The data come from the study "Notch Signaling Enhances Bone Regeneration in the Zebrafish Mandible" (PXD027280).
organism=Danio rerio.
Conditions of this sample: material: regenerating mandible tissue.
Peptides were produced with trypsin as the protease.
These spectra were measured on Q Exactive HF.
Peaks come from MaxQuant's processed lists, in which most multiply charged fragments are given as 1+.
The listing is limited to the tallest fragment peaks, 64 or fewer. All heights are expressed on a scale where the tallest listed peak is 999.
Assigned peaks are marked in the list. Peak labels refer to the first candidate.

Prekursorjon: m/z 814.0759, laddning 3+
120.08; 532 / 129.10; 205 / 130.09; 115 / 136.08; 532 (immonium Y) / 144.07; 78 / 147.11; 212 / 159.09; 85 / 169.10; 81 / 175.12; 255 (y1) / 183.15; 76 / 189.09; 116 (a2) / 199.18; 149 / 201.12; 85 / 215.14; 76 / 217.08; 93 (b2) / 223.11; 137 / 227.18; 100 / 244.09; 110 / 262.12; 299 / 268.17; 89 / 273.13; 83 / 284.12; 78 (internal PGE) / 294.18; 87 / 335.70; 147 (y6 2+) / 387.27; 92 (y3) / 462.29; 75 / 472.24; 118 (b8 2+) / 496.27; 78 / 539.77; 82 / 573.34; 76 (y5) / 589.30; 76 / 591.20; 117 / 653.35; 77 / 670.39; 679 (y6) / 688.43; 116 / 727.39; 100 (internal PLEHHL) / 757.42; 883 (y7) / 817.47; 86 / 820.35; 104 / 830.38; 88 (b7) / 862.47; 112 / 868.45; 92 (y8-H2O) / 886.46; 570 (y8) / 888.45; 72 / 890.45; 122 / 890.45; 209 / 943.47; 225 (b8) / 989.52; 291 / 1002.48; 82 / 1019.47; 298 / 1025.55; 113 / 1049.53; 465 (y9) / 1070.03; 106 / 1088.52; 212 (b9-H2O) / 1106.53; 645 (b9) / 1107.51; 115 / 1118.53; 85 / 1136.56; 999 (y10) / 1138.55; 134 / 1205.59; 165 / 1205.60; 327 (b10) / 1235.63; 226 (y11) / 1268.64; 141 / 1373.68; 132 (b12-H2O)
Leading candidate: DTPLEHHLYVVSYESPGEIVR
Chance of being right: 99%
Elemental formula: C110H166N28O35; Precursor error: -0.5 ppm; Intensity explained: 57%; Bonds covered: 13 of 20; Protein: Dipeptidyl peptidase 9 (dpp9, A0A2R8QP51); Location: 542-562; Taxon: Danio rerio; Residues whose order the peaks leave open: D1-T2, P3-H7, G17-E18, I19-V20